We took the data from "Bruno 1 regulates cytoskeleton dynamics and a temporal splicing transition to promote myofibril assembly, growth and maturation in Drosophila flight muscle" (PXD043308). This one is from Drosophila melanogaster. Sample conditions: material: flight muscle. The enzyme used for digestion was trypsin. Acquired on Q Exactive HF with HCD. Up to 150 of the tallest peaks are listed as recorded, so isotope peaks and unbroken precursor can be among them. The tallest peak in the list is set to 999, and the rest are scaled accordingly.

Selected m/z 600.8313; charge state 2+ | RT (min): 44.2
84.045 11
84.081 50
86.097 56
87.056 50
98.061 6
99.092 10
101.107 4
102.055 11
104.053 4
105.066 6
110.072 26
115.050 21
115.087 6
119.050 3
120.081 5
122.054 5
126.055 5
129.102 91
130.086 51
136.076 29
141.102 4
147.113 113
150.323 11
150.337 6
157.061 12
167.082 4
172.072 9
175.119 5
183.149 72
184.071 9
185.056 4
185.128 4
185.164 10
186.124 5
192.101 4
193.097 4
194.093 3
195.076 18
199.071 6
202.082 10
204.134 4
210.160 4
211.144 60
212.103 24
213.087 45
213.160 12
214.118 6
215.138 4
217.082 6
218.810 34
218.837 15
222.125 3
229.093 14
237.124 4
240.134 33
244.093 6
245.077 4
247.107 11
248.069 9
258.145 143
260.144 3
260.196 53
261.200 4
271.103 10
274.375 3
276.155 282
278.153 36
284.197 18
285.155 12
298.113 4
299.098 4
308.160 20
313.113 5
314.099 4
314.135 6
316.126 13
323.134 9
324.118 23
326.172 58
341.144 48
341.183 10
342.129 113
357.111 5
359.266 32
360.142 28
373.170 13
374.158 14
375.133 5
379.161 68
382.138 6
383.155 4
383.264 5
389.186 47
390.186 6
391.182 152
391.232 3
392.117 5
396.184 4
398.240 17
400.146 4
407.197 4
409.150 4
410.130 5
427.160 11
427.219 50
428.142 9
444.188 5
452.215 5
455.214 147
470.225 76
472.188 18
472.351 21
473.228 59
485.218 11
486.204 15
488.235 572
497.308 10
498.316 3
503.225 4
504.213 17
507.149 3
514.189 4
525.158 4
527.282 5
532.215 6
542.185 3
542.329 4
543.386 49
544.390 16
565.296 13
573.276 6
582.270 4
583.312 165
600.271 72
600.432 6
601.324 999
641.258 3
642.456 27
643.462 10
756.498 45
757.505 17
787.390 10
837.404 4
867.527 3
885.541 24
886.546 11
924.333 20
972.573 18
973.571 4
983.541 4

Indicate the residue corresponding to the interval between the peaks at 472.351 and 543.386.
The peaks are 71.035 apart, matching alanine (A) with residue mass 71.037.

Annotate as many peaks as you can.
- 84.045: imm E-H2O
- 84.081: imm K-NH3
- 86.097: imm L/I
- 87.056: a2
- 101.107: imm K
- 102.055: imm E
- 115.050: b2
- 129.102: y1-H2O
- 130.086: y1-NH3
- 147.113: y1
- 229.093: b3
- 260.196: y2
- 261.200: y2 isotope
- 298.113: b4-H2O
- 299.098: b4-NH3
- 316.126: b4
- 359.266: y3
- 427.160: b5-H2O
- 428.142: b5-NH3
- 472.351: y4
- 542.185: b6-NH3
- 543.386: y5
- 544.390: y5 isotope
- 641.258: b7-NH3
- 642.456: y6
- 643.462: y6 isotope
- 756.498: y7
- 757.505: y7 isotope
- 867.527: y8-H2O
- 885.541: y8
- 886.546: y8 isotope
- 972.573: y9
- 973.571: y9 isotope

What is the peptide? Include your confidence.
GGNSENVALVIK, probability 99%